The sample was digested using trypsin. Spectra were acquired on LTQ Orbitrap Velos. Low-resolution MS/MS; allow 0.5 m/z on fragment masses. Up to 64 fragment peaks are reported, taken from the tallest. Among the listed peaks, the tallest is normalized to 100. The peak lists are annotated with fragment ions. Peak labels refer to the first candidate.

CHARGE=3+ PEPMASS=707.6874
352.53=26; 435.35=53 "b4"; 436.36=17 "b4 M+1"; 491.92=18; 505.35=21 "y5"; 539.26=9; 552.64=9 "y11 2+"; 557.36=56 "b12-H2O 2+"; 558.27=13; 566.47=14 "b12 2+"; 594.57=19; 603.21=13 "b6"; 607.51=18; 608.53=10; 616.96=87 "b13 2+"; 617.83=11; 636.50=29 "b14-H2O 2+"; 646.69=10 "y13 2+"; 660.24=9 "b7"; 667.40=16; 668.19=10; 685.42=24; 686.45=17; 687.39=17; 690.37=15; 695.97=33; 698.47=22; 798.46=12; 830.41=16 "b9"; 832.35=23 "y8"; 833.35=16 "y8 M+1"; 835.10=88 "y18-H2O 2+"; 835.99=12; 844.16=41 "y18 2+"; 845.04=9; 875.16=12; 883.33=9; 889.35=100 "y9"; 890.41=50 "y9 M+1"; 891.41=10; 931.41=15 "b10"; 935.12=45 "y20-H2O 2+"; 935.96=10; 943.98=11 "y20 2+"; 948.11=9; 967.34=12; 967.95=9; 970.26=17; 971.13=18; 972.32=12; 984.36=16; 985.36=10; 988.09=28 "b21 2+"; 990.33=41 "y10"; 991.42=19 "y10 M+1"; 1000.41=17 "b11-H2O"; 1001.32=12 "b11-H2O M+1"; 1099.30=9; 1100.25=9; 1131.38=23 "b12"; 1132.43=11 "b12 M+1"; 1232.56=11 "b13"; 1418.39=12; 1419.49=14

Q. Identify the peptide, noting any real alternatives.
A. YAAEPAGGLTSLTGEPTGPGFK
Chance of being right: 99%

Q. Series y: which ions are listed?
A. y5, y8, y9, y10, y11, y13, y18 and y20.

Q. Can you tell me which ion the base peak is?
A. m/z 889.35: y9, the last 9 residues (GEPTGPGFK), charge 1+.

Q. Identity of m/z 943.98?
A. Peak at m/z 943.98, assigned y20 2+: the last 20 residues (AEPAGGLTSLTGEPTGPGFK), charge 2+.

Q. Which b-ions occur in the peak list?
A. b4, b6, b7, b9, b10, b12, b13 and b21.